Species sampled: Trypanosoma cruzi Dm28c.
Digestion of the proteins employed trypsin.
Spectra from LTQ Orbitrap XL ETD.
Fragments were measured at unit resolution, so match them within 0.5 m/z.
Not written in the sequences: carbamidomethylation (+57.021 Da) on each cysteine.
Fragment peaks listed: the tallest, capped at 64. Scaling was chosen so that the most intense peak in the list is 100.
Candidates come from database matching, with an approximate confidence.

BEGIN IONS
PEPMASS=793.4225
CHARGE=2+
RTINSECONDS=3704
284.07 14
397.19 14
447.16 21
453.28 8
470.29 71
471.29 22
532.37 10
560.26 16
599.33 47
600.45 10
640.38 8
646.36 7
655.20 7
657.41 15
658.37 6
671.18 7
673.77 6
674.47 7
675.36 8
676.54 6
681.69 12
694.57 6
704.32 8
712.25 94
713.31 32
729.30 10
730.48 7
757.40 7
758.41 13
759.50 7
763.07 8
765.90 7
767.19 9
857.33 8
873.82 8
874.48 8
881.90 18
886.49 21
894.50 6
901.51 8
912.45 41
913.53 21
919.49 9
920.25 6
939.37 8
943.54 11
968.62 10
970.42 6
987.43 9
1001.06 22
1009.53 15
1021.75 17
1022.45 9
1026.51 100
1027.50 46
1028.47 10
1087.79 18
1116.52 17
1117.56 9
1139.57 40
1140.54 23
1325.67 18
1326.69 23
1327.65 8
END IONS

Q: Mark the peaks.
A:
470.29,y4
599.33,y5 +E
712.25,y6 +I
912.45,y8 +EA
1026.51,y9 +N
1139.57,y10 +L
1325.67,y11 +W
447.16,b3 +YPW
560.26,b4 +L
674.47,b5 +N
874.48,b7 +EA
987.43,b8 +I
1116.52,b9 +E
453.28,y4-17
894.50,y8-18
1009.53,y9-17
657.41,b5-17
857.33,b7-17
970.42,b8-17
646.36,a5
471.29,y4+i
600.45,y5+i
658.37,b5-17+i
713.31,y6+i
913.53,y8+i
1027.50,y9+i
1117.56,b9+i
1140.54,y10+i

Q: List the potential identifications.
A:
1. YPWLNEAIEPVVR - 99%